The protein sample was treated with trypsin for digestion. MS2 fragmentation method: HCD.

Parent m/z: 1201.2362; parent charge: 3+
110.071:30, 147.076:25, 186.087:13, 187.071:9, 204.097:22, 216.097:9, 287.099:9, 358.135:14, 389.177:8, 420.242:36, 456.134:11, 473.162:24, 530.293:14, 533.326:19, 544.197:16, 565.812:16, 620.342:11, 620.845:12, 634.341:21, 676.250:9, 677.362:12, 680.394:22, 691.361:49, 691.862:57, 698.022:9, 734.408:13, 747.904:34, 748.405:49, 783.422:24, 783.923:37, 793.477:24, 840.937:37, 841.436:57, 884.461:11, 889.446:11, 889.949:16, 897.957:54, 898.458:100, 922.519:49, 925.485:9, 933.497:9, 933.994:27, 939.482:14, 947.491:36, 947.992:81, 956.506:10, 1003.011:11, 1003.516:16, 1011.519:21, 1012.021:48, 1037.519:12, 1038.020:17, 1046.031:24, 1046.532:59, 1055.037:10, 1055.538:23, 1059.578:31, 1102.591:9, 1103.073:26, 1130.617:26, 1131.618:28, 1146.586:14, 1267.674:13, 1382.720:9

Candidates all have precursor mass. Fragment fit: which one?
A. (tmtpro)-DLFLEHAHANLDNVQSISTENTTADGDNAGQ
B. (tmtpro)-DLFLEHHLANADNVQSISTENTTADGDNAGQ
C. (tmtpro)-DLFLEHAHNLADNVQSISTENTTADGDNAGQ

C fits best.

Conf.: 99%
Peak assignments: 110.071: immonium H, 147.076: y1+, 186.087: y2-H2O+, 187.071: y2-NH3+, 204.097: y2+, 216.097: QS internal, 287.099: GDN internal, 358.135: GDNA internal, 389.177: y4+, 420.242: b1+, 530.293: b6++, 533.326: b2+, 544.197: y6-NH3+, 565.812: b7++, 634.341: b8++, 676.250: y7+, 680.394: b3+, 691.361: b9++, 691.862: b9++ M+1, 747.904: b10++, 748.405: b10++ M+1, 783.422: b11++, 783.923: b11++ M+1, 793.477: b4+, 840.937: b12++, 841.436: b12++ M+1, 889.446: b13-NH3++, 889.949: b13-NH3++ M+1, 897.957: b13++, 898.458: b13++ M+1, 922.519: b5+, 947.491: b14++, 1003.011: b15-NH3++, 1003.516: b15-NH3++ M+1, 1011.519: b15++, 1012.021: b15++ M+1, 1046.031: b16-H2O++, 1046.532: b16-NH3++, 1055.037: b16++, 1055.538: b16++ M+1, 1059.578: b6+, 1103.073: b17-NH3++, 1130.617: b7+, 1131.618: b7+ M+1, 1146.586: b18-NH3++, 1267.674: b8+